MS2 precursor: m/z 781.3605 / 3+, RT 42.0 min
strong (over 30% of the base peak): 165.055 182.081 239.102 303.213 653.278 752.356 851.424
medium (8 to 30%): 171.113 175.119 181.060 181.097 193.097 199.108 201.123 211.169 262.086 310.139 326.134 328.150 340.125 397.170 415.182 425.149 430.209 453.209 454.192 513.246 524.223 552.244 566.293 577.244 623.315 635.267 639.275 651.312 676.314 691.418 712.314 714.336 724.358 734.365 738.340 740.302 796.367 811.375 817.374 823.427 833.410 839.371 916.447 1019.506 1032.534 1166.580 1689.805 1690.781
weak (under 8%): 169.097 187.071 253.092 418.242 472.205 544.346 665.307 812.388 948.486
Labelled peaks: [(182.081, "y1 +Y"), (239.102, "y2 +G"), (326.134, "y3 +S"), (653.278, "y6 +PTE"), (201.123, "b2 +LS"), (453.209, "b4 +HD"), (566.293, "b5 +L"), (623.315, "b6 +G"), (752.356, "b7 +E"), (851.424, "b8 +V"), (948.486, "b9 +P"), (1019.506, "b10 +A"), (1166.580, "b11 +F"), (714.336, "b13 2+ +NM(ox)"), (1689.805, "b15 +YV"), (635.267, "y6-H2O"), (833.410, "b8-H2O"), (724.358, "a7"), (823.427, "a8"), (169.097, "int(PA)"), (171.113, "int(LG)"), (181.097, "int(PT-H2O)"), (187.071, "int(GE)"), (199.108, "int(PT)"), (253.092, "int(HD)"), (262.086, "int(NM(ox))"), (310.139, "int(PTE-H2O)"), (328.150, "int(PTE)"), (340.125, "int(SHD)"), (415.182, "int(DLGE)"), (425.149, "int(NM(ox)Y)"), (430.209, "int(PAFN)"), (472.205, "int(PTESG)"), (577.244, "int(PAFNM(ox))"), (740.302, "int(PAFNM(ox)Y)")]
Top hit: LSHDLGEVPAFNM(ox)YVPTESGY [very strong, 98%]
Elemental formula: C105H152N24O35S | Intensity explained: 67% | Cleavages seen: 14 of 20 | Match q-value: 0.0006 | Protein: Larval serum protein 2 (Lsp2, Q24388) | Neutral mass: 2341.060 Da | Peptide ends: one end was not made by the enzyme | Order not shown by the fragments: L1-S2, H3-D4, N12-M13, Y14-V15, P16-E18

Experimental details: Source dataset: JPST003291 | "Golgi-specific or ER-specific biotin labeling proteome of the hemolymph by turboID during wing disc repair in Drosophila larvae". The biological source of the sample is Drosophila melanogaster. The study asks which fat body-derived humoral proteins, secreted through the Golgi, support wing imaginal disc repair in Drosophila larvae. Golgi-targeted (Mgat2-V5-TurboID), ER-targeted (BirA*G3-ER) or cytosolic (V5-TurboID) biotin ligases were expressed in the fat body. Biotinylated hemolymph proteins were profiled at 0 h and 6 h after genetic wing disc ablation, or without ablation, in three biological replicates. Sample conditions: material: larval hemolymph; genotype: fat body Mgat2-V5-TurboID (Golgi-targeted); treatment: wing disc ablation. Protease for the digest: trypsin. The spectra come from Q Exactive, and fragmentation was by HCD.